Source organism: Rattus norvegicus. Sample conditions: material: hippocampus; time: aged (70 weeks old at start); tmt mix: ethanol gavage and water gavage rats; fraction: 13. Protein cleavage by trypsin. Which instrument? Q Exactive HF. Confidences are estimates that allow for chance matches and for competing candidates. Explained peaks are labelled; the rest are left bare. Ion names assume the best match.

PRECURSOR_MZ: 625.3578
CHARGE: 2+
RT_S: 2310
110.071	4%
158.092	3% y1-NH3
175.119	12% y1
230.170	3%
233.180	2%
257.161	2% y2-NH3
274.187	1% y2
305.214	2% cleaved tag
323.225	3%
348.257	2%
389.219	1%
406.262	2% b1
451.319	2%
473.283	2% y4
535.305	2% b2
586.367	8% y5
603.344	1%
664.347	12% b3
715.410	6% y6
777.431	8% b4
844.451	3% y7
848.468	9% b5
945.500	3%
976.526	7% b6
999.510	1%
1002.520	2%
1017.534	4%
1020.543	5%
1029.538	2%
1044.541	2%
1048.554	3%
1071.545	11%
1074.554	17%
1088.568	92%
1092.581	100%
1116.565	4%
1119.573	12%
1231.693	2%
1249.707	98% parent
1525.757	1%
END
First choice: [TMTpro]-TEELAQVR (confidence 99%)
Modifications: a TMTpro tag on the N-terminus; Molecular formula: C47[13C]7H93N13[15N]2O18; Error: +1.0 ppm; Bond coverage: 7 of 7; Observed mass: 1248.701 Da; Order not fixed by the main ion series: none